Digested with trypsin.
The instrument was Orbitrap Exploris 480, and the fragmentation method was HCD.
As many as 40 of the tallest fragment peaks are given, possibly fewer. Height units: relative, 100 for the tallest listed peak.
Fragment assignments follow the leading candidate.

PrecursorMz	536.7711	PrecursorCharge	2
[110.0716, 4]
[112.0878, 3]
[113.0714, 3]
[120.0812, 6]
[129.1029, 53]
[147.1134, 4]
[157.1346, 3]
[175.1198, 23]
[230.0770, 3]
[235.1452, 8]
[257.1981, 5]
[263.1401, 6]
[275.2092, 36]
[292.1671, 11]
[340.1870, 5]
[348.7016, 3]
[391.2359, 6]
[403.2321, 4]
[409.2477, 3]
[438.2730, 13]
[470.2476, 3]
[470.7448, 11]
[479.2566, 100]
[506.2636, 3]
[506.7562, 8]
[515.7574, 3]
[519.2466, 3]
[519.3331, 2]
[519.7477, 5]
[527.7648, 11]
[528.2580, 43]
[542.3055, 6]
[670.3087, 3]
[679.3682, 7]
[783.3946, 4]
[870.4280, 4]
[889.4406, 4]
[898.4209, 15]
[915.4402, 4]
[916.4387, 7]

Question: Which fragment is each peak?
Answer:
immonium H: 110.0716
immonium R-17: 112.0878
immonium F: 120.0812
y(1): 175.1198
b(3): 230.0770
y(5)-17(2+): 340.1870
y(5)(2+): 348.7016
y(3): 403.2321
y(8)-18(2+): 470.2476
y(8)-17(2+): 470.7448
y(8)(2+): 479.2566
precursor-18(2+): 527.7648
precursor-17(2+): 528.2580
y(4)-17: 542.3055
b(6): 670.3087
y(5)-17: 679.3682
a(8): 870.4280
b(8): 898.4209

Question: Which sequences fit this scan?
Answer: DGGFHRVER
Confidence: confident

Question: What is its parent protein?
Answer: Hsp20/alpha crystallin family protein (C3Y92_06030, A0A4V0YQM5, Solidesulfovibrio carbinolicus), residues 130 to 138.

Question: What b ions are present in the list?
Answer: b3, b6 and b8.